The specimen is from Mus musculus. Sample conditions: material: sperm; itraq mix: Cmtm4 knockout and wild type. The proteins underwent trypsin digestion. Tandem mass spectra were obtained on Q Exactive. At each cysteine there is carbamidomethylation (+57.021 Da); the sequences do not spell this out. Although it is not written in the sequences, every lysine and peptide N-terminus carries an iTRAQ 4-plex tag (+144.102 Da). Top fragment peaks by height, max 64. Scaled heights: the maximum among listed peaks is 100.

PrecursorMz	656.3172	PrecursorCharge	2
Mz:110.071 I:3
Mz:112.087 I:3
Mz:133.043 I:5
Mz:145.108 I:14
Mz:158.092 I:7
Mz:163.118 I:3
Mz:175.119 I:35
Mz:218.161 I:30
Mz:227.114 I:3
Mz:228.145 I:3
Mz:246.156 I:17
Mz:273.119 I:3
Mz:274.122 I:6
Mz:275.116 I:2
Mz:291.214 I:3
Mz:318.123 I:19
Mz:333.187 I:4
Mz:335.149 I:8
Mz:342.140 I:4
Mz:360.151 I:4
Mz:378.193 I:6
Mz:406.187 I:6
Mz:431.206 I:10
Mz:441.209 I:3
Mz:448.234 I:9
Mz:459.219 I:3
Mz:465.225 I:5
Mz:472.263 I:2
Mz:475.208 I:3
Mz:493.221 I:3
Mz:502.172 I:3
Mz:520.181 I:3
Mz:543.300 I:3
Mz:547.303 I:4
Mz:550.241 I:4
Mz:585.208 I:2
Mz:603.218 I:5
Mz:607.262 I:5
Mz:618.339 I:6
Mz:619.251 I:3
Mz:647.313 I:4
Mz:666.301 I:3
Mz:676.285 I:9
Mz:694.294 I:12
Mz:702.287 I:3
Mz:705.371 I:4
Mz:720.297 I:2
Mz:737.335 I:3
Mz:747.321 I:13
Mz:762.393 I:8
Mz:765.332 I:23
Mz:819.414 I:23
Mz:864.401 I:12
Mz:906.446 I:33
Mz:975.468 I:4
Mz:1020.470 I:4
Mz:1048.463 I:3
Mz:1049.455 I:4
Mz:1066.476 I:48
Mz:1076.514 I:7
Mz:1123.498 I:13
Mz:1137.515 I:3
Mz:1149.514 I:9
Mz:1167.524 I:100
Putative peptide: TCSGGSAVLCR
Confidence in the match: secure, 99%
PTMs: only the fixed ones | Calculated monoisotopic mass: 1310.6193 Da | Cleavages seen: 10 of 10 | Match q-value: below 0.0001 | Source protein: Prosaposin (Psap, Q61207) | Organism: Mus musculus | Order not fixed by the main ion series: none
Assigned peaks: 175.119 (y1), 335.149 (y2), 448.234 (y3), 547.303 (y4), 618.339 (y5), 705.371 (y6), 762.393 (y7), 819.414 (y8), 906.446 (y9), 1066.476 (y10), 246.156 (b1), 406.187 (b2), 493.221 (b3), 550.241 (b4), 607.262 (b5), 694.294 (b6), 765.332 (b7), 864.401 (b8), 1137.515 (b10), 158.092 (y1-NH3), 318.123 (y2-NH3), 431.206 (y3-NH3), 1048.463 (y10-H2O), 1049.455 (y10-NH3), 475.208 (b3-H2O), 676.285 (b6-H2O), 747.321 (b7-H2O), 218.161 (a1), 378.193 (a2), 465.225 (a3), 666.301 (a6), 737.335 (a7), 647.313 (precursor-H2O^2+), 273.119 (internal-GGSA), 274.122 (internal-LC), 112.087 (immonium R-NH3), 133.043 (immonium C(cam)), 145.108 (intact tag)